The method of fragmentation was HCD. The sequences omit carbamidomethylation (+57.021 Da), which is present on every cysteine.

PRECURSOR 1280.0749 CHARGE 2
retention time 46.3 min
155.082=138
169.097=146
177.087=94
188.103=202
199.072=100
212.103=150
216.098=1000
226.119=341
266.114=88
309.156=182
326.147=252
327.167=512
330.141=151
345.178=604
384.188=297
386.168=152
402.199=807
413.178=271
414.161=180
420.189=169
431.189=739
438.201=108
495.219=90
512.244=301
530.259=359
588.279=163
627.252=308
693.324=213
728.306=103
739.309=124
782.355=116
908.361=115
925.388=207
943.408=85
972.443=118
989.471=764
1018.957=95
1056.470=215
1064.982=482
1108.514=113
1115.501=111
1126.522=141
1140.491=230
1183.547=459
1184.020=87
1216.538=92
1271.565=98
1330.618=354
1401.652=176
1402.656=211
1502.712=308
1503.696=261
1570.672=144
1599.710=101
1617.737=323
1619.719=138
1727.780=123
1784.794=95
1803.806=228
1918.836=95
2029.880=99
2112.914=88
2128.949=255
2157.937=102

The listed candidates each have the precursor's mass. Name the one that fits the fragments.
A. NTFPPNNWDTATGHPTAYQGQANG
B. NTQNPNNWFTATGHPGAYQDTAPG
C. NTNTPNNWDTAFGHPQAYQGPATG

C: NTNTPNNWDTAFGHPQAYQGPATG. A count of matched b and y ions gives 1 for A, 4 for B and 22 for C.

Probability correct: 99%
Peak annotations:
internal GP 155.082
internal PA 169.097
y(2)+ 177.087
a(2)+ 188.103
b(2)-NH3+ 199.072
internal PN 212.103
b(2)+ 216.098
internal PQ 226.119
internal PNN 326.147
y(4)-H2O+ 327.167
b(3)+ 330.141
y(4)+ 345.178
y(5)-H2O+ 384.188
y(5)+ 402.199
b(4)-H2O+ 413.178
b(4)-NH3+ 414.161
internal AYQG 420.189
b(4)+ 431.189
y(6)-H2O+ 512.244
y(6)+ 530.259
internal PQAYQ 588.279
internal PNNWD 627.252
y(7)+ 693.324
internal PNNWDT 728.306
b(7)-NH3+ 739.309
b(8)-NH3+ 925.388
y(10)-NH3+ 972.443
y(10)+ 989.471
y(20)-NH3++ 1056.470
y(20)++ 1064.982
y(11)-H2O+ 1108.514
y(21)++ 1115.501
y(11)+ 1126.522
y(12)+ 1183.547
p-NH3++ 1271.565
y(13)+ 1330.618
y(14)+ 1401.652
y(14)+ iso1 1402.656
y(15)+ 1502.712
b(14)+ 1570.672
y(16)-H2O+ 1599.710
y(16)+ 1617.737
y(17)+ 1803.806
b(18)+ 2029.880
y(20)+ 2128.949
b(19)+ 2157.937